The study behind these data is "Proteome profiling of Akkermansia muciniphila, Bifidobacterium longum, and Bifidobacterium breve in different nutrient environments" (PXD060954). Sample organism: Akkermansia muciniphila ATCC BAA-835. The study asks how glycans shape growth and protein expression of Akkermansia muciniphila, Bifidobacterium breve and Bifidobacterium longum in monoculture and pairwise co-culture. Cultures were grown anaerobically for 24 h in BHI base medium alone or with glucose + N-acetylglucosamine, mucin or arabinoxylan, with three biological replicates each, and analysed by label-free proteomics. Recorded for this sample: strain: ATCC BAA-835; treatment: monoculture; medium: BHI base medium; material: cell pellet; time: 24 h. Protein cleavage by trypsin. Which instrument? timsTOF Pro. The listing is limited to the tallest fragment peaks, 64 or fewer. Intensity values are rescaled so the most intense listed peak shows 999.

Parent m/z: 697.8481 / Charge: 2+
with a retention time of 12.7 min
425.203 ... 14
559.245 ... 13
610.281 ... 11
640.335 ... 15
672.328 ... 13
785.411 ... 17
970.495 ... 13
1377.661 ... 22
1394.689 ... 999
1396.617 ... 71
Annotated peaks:
| m/z | ion |
|---|---|
| 1394.689 | precursor |
| 785.411 | b7 |
| 640.335 | y11^2 |
| 425.203 | y3 |
| 672.328 | b6 |
| 559.245 | b5 |
| 970.495 | b9 |
| 610.281 | y5 |
Possible peptides: {"DRGTELINAYDK": 0.90}
Modifications: none
Bonds covered: 5 of 11
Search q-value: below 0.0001
Protein: Peptidase M60 domain-containing protein (Amuc_0627, B2UPI7)
Protein's organism: Akkermansia muciniphila
Precursor neutral mass: 1393.682 Da
Residues the ladder does not order: R2-E5, N8-A9, Y10-K12